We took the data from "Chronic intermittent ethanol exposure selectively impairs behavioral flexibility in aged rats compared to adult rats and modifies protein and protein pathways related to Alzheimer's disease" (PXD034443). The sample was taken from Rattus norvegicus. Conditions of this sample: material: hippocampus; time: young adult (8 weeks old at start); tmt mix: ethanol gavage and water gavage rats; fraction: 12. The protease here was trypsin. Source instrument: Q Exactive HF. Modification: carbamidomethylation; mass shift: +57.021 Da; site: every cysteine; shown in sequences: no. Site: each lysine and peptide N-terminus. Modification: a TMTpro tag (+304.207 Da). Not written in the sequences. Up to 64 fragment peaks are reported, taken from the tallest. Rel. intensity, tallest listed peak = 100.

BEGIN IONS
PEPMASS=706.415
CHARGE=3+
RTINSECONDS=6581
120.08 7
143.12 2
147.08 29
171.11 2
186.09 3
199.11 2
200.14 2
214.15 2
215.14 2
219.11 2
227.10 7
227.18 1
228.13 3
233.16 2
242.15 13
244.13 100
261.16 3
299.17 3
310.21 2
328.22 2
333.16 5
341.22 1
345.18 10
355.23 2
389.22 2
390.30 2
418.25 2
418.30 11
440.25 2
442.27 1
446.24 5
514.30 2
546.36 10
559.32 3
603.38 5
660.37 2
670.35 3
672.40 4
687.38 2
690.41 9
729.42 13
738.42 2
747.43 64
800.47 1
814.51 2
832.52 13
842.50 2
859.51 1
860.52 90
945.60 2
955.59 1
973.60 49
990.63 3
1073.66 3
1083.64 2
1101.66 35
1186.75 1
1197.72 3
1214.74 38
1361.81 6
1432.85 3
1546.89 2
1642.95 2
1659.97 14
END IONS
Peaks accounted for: 147.08 = y1; 244.13 = y2; 345.18 = y3; 418.30 = b1; 546.36 = b2; 603.38 = b3; 690.41 = b4; 747.43 = b5; 860.52 = b6; 973.60 = b7; 1101.66 = b8; 1214.74 = b9; 1361.81 = b10; 1432.85 = b11; 1546.89 = b12; 1659.97 = b13; 227.10 = y2-NH3; 440.25 = y4-H2O; 738.42 = y7-H2O; 672.40 = b4-H2O; 729.42 = b5-H2O; 842.50 = b6-H2O; 955.59 = b7-H2O; 1083.64 = b8-H2O; 1197.72 = b9-NH3; 1642.95 = b13-NH3; 390.30 = a1; 832.52 = a6; 945.60 = a7; 1073.66 = a8; 1186.75 = a9; 143.12 = internal GI-CO; 171.11 = internal GI; 186.09 = internal QG; 199.11 = internal TP; 200.14 = internal NL-CO; 214.15 = internal LQ-CO; 215.14 = internal LT; 219.11 = internal FA; 227.18 = internal IL; 228.13 = internal NL; 233.16 = internal LF-CO; 242.15 = internal LQ; 261.16 = internal LF; 299.17 = internal ANL; 310.21 = internal LLT-H2O; 328.22 = internal LLT; 333.16 = internal FAN; 341.22 = internal NLL; 355.23 = internal ILQ; 389.22 = internal QLF; 442.27 = internal NLLT; 446.24 = internal LFAN; 120.08 = immonium F
Suggested sequence: IQGSGILQLFANLLTPQ [near certain]
Elemental formula: C91[13C]7H162N22[15N]2O27 | Calculated monoisotopic mass: 2116.2217 Da | Explained intensity: 96% | Bonds covered: 16 of 16 | Taxon: Rattus norvegicus